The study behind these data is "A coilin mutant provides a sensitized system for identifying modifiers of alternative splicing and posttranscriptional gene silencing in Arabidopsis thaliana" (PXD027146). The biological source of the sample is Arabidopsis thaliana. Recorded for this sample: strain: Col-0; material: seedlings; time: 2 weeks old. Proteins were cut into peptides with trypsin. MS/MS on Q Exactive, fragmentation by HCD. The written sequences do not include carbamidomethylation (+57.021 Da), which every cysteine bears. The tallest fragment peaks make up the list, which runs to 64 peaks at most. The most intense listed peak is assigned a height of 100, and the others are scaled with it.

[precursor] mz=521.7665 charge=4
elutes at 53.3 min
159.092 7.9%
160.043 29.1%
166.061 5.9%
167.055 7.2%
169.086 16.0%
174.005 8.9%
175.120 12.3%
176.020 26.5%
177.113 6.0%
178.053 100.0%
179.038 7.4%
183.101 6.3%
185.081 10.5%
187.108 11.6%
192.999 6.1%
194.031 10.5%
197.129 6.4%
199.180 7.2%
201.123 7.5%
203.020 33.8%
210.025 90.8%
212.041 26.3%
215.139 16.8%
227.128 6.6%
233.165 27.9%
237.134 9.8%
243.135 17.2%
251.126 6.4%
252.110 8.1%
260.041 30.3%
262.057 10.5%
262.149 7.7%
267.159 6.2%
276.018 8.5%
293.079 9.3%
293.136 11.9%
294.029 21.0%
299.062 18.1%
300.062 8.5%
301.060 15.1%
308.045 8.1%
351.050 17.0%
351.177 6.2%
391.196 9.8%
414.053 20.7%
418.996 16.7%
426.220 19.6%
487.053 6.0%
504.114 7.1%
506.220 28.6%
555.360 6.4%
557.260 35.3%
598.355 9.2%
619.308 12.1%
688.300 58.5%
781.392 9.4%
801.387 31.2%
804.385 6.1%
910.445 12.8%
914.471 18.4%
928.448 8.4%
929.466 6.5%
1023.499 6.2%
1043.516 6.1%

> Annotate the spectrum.
y1 175.120 | a2 233.165 | internal-VHN 351.177 | y3 426.220 | y4 557.260 | y5 688.300 | b7-18 781.392 | y6 801.387 | b8-18 910.445 | y7 914.471 | b8 928.448 | y8 1043.516

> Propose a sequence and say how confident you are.
FIVHNTSELELLMMHNR (very high)

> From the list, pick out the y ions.
y1, y3, y4, y5, y6, y7 and y8.

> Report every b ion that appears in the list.
b8.

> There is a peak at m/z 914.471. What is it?
mz=914.471; ion=y7; description=the last 7 residues (LLMMHNR), charge 1+

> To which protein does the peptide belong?
Large ribosomal subunit protein eL32y (RPL32B, Q9FHG2), residues 75 to 91.